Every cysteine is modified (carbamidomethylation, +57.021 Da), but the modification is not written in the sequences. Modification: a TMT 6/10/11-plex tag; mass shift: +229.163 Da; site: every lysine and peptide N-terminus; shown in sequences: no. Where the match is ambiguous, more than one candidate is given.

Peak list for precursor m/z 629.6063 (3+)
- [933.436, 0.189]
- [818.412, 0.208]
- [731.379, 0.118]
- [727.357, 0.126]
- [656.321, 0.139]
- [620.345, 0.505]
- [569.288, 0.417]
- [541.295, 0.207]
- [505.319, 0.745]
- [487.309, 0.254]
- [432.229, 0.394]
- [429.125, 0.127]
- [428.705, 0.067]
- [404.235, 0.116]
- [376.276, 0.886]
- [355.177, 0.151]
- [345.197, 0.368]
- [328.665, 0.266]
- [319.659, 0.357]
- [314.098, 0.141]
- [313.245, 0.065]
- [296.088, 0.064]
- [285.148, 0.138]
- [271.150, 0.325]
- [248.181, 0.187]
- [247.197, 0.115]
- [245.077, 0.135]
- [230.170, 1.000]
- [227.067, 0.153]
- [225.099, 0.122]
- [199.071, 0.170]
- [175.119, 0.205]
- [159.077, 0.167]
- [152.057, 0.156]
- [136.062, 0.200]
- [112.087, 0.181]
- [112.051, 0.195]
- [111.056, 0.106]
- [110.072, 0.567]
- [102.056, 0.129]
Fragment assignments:
y1 +K: 376.28
y2 +E: 505.32
y3 +D: 620.35
b1 +D: 345.20
b2 +S: 432.23
b3 +H: 569.29
b3 2+: 285.15
b4 +S: 656.32
b4 2+: 328.67
b5 +A: 727.36
b6 2+ +E: 428.71
y2-H2O: 487.31
y4-H2O: 731.38
y5-H3PO4: 818.41
y6-H3PO4: 933.44
b4-H2O 2+: 319.66
b5-H2O 2+: 355.18
a2: 404.24
a3: 541.30
internal-SA: 159.08
internal-SH: 225.10
internal-ED-H2O: 227.07
internal-ED: 245.08
imm E: 102.06
imm H: 110.07
whole tag: 230.17
Proposed peptide: DSHSAEDS[Phospho]EDEK
Reliability: 0.99
Monoisotopic mass: 1885.7984 Da; Intensity explained: 78%; Bonds covered: 9 of 11; Protein: Nuclear ubiquitous casein and cyclin-dependent kinase substrate 1 (NUCKS1, Q9H1E3); Species: Homo sapiens; Neutral mass: 1885.797 Da; Order taken from the database: D7-E9

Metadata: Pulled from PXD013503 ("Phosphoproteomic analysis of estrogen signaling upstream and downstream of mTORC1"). Sample: Homo sapiens. Acquisition was done on Q Exactive.